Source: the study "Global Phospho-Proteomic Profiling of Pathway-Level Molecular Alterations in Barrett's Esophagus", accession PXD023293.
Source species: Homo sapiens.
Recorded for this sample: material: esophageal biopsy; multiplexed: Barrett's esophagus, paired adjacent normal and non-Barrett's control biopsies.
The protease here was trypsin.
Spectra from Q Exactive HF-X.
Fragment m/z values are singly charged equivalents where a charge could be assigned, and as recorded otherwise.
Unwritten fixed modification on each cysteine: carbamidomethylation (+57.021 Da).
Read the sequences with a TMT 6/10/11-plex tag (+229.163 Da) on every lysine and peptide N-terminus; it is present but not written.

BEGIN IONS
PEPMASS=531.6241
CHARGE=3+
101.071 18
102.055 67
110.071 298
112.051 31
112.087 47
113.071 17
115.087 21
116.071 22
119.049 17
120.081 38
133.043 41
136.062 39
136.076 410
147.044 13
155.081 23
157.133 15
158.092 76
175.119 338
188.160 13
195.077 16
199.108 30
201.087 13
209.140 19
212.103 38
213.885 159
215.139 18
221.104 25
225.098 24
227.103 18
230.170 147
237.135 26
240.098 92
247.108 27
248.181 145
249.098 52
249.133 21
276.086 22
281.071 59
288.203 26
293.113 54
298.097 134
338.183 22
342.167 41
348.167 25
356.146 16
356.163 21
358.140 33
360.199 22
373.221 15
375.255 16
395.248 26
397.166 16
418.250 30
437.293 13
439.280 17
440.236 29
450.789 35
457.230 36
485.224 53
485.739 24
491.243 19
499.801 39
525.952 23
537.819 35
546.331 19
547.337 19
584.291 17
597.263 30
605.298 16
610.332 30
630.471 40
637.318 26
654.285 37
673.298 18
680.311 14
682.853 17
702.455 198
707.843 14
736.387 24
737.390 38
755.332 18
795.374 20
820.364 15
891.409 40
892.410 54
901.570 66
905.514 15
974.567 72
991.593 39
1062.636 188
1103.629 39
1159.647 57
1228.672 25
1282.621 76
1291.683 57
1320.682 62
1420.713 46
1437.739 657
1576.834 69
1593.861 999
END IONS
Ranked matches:
  KDSANQGCVR (90%)
Calculated mass: 1591.8506 Da; Share of listed intensity explained: 17%; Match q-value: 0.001; Protein's organism: Homo sapiens; Measured neutral mass: 1591.850 Da
Fragment assignments:
Q immonium 101.071
R-NH3 immonium 112.087
C(cam) immonium 133.043
y(1)-NH3+ 158.092
y(1)+ 175.119
tag ion 230.170
b(3)++ 395.248
y(4)+ 491.243
p-NH3+++ 525.952
b(2)+ 702.455
y(8)+ 891.409
b(5)+ 974.567
b(7)+ 1159.647